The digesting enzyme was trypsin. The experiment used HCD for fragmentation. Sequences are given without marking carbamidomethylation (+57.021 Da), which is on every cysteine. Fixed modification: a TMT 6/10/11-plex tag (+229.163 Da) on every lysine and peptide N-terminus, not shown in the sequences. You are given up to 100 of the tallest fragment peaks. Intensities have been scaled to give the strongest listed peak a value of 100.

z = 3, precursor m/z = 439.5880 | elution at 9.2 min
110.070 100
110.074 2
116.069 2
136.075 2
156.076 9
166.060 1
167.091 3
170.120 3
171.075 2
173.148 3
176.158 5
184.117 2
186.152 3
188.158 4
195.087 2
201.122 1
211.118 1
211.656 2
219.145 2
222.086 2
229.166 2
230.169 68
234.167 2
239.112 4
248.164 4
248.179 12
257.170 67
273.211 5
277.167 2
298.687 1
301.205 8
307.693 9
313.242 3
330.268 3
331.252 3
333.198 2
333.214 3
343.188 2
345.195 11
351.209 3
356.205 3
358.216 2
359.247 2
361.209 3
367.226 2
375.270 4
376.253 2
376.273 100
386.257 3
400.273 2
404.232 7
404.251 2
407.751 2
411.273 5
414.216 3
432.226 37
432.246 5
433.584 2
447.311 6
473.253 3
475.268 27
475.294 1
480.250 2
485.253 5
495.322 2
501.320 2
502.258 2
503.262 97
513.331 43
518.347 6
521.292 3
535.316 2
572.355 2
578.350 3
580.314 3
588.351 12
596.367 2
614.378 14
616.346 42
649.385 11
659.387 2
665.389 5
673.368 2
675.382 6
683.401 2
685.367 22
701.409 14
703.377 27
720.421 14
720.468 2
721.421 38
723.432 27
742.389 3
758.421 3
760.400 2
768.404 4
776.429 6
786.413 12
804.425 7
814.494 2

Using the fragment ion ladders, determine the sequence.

Neutral precursor mass: 1315.742 Da, from m/z 439.5880 at charge 3+.

y ladder, read from the C-terminal end, beginning with water plus a proton (19.018):
y1 376.273: +357.255 = K(+229.16)
y2 513.331: +137.058 = H
y3 614.378: +101.047 = T
y4 701.409: +87.031 = S
y5 814.494: +113.085 = L/I
From the last y ion up to MH+: 502.26 = a gap that could be S + W, after taking off the terminal +229.16

In the b series, reading runs from the N-terminus and begins at a proton (1.007):
b1 345.195: +344.188 = D with the terminal +229.16
b2 432.226: +87.031 = S
b3 503.262: +71.036 = A
b4 616.346: +113.084 = L/I
b5 703.377: +87.031 = S
b6 804.425: +101.048 = T
Delta (MH+ - H2O - last b): 494.31 = a gap that could be H + K(+229.16)

The matching peptide is DSALSTHK; 1315.750 Da is its calculated mass. Note that the steps do not separate L from I.

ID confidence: high
Fragment ions:
- 376.273: y_1 +K
- 513.331: y_2 +H
- 257.170: y_2 2+
- 614.378: y_3 +T
- 307.693: y_3 2+
- 701.409: y_4 +S
- 351.209: y_4 2+
- 814.494: y_5 +L
- 407.751: y_5 2+
- 345.195: b_1 +D
- 432.226: b_2 +S
- 503.262: b_3 +A
- 616.346: b_4 +L
- 703.377: b_5 +S
- 804.425: b_6 +T
- 359.247: y_1-NH3
- 495.322: y_2-H2O
- 596.367: y_3-H2O
- 298.687: y_3-H2O 2+
- 683.401: y_4-H2O
- 414.216: b_2-H2O
- 485.253: b_3-H2O
- 685.367: b_5-H2O
- 786.413: b_6-H2O
- 404.232: a_2
- 475.268: a_3
- 588.351: a_4
- 675.382: a_5
- 776.429: a_6
- 433.584: precursor-H2O 3+
- 201.122: int. LS
- 211.118: int. TH-CO
- 239.112: int. TH
- 110.070: Imm-H
- 230.169: cleaved tag